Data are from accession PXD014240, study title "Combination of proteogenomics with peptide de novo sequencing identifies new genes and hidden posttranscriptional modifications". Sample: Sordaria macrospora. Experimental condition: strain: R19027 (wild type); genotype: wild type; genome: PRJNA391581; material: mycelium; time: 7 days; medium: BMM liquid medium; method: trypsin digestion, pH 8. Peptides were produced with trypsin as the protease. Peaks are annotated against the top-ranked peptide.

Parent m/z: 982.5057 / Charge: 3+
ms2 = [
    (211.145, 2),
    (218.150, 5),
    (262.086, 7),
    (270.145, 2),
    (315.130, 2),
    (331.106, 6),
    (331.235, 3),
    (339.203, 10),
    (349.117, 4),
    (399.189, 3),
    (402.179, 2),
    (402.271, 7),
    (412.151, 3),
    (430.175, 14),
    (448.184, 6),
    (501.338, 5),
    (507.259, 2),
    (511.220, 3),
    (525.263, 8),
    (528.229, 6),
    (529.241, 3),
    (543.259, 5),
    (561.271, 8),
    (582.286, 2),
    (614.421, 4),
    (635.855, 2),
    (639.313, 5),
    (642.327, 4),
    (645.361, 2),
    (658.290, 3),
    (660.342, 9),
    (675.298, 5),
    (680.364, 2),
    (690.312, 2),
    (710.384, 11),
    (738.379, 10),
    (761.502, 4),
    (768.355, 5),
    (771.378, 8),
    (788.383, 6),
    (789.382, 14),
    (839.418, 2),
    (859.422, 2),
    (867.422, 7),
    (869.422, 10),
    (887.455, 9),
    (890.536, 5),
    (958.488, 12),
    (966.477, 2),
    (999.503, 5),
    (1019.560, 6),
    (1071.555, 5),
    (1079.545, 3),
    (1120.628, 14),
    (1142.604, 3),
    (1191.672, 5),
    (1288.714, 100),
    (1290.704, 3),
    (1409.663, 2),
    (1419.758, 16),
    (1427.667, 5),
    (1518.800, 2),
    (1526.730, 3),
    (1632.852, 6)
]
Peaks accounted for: y2 +AK (218.150), y3 +L (331.235), y4 +A (402.271), y5 +V (501.338), y6 +L (614.421), y7 +F (761.502), y8 +E (890.536), y9 +E (1019.560), y10 +T (1120.628), y11 +A (1191.672), y12 +P (1288.714), y13 +M (1419.758), y13++ (710.384), y14 +V (1518.800), y16 +GG (1632.852), b2 +TC[+57.0215] (262.086), b3 +S (349.117), b4 +V (448.184), b5 +I (561.271), b6 +V (660.342), b7 +E (789.382), b9 +PI (999.503), b14 (1427.667), b15 +V (1526.730), y12-H2O++ (635.855), y25-NH3++ (1290.704), b3-H2O (331.106), b4-H2O (430.175), b5-H2O (543.259), b6-H2O (642.327), b7-H2O (771.378), b14-H2O (1409.663), int. PI (211.145), int. PAT (270.145), int. QGE (315.130), int. PIQ (339.203), int. PATE (399.189), int. PIQGE (525.263), int. PATEE (528.229), int. PIQGEG (582.286), int. PATEEF (675.298)
Call: TC[+57.0215]SVIVEPIQGEGGVMPATEEFLVALAK (99%)
Calculated monoisotopic mass: 2944.4926 Da; Mass error: +0.9 ppm; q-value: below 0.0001; Order not fixed by the main ion series: T1-C2, P8-I9, Q10-E12, A27-K28